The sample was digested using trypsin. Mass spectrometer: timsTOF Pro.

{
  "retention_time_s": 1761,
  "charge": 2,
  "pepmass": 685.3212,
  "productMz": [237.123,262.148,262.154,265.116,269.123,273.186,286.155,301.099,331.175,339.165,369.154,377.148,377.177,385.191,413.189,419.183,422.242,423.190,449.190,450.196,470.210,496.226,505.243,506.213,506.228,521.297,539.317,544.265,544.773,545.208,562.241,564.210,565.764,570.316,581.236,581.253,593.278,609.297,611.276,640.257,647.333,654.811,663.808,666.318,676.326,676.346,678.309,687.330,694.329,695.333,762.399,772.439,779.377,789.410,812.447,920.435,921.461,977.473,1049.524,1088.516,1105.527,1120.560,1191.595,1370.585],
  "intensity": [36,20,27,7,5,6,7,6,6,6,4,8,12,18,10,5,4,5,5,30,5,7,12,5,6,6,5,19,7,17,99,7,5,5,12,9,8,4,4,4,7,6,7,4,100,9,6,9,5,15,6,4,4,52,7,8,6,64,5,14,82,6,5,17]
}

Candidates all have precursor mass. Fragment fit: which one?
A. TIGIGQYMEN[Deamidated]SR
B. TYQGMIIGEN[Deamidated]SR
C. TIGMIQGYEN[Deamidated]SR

TYQGMIIGEN[Deamidated]SR (B).

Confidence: 98%
What each peak is:
262.15,y2
377.18,y3
506.21,y4
676.33,y6
789.41,y7
920.44,y8
977.47,y9
1105.53,y10
265.12,b2
450.20,b4
581.24,b5
694.33,b6
1088.52,y10-17
544.27,y10-18(2+)
564.21,b5-17
237.12,a2